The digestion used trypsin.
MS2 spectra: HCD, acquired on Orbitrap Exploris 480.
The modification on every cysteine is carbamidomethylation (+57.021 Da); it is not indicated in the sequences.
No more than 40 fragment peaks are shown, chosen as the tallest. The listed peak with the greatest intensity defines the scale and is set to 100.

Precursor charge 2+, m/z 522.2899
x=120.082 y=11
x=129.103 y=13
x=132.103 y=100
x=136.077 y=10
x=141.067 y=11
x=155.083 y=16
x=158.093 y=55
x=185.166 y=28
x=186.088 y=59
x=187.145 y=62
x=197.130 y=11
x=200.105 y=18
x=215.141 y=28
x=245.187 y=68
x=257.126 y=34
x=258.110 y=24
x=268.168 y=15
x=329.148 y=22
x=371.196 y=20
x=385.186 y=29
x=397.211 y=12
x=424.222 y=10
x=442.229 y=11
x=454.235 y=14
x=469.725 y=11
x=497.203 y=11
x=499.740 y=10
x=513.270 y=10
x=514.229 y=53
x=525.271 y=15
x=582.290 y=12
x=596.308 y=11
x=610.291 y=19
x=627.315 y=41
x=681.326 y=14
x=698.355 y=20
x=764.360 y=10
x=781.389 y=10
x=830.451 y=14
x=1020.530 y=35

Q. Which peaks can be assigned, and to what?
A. 132.103 [y1 +L]; 245.187 [y2 +L]; 186.088 [b2 +NA]; 257.126 [b3 +A]; 385.186 [b4 +Q]; 514.229 [b5 +E]; 627.315 [b6 +L]; 698.355 [b7 +A]; 497.203 [b5-17]; 610.291 [b6-17]; 681.326 [b7-17]; 781.389 [b8-18]; 158.093 [a2]; 187.145 [internal-TL-28]; 197.130 [internal-TL-18]; 200.105 [internal-AQ]; 215.141 [internal-TL]; 258.110 [internal-QE]; 329.148 [internal-AQE]; 371.196 [internal-QEL]

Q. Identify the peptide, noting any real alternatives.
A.
- NAAQELATLL (almost certain)

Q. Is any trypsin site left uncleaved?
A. Missed cleavages: none.

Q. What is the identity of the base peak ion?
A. Ion y1 is the peak at m/z 132.103: the last residue (L), charge 1+.